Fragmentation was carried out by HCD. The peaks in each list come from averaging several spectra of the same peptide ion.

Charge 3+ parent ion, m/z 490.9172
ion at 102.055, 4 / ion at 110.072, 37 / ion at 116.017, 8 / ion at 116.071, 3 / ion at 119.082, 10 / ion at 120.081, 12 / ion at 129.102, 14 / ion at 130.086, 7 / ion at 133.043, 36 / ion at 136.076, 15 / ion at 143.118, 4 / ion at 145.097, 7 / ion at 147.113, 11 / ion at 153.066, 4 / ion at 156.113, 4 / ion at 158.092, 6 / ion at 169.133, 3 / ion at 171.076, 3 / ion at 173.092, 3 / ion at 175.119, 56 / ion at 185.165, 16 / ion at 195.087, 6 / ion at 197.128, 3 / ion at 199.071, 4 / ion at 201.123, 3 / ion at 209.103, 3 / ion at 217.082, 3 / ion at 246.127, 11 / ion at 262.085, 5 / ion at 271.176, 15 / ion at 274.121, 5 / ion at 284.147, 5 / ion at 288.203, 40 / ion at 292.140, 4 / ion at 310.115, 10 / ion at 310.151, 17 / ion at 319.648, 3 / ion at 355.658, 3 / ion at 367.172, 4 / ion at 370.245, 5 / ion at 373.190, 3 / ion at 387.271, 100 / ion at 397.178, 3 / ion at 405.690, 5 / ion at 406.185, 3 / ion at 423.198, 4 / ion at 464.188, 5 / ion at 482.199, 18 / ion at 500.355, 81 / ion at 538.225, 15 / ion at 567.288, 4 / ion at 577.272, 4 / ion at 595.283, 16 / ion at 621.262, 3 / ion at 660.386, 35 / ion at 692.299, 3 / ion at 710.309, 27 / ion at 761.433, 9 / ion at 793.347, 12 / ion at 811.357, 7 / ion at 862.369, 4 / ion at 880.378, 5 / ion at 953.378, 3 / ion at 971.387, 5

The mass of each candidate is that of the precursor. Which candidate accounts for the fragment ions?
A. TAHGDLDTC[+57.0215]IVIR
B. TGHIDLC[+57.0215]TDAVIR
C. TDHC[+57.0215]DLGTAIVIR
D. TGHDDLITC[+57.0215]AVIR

A
Count the b and y ions that match: 16 for A, 3 for B, 6 for C and 3 for D.

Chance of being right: 99%
Ions assigned: imm(H) (110.07); imm(C(cam)) (133.04); a2+ (145.10); y1-NH3+ (158.09); b2+ (173.09); y1+ (175.12); internal HG (195.09); internal DT-H2O (199.07); internal AH (209.10); internal DT (217.08); internal C[+57.0215]I-CO (246.13); internal TC[+57.0215] (262.09); y2-NH3+ (271.18); internal C[+57.0215]I (274.12); y2+ (288.20); b3-H2O+ (292.14); internal HGD (310.12); b3+ (310.15); b7++ (355.66); b4+ (367.17); y3-NH3+ (370.25); internal C[+57.0215]IV (373.19); y3+ (387.27); b8-H2O++ (397.18); b8++ (406.19); internal HGDL (423.20); b5-H2O+ (464.19); b5+ (482.20); y4+ (500.36); a6+ (567.29); b6-H2O+ (577.27); b6+ (595.28); y5+ (660.39); b7-H2O+ (692.30); b7+ (710.31); y6+ (761.43); b8-H2O+ (793.35); b8+ (811.36); b9-H2O+ (953.38); b9+ (971.39)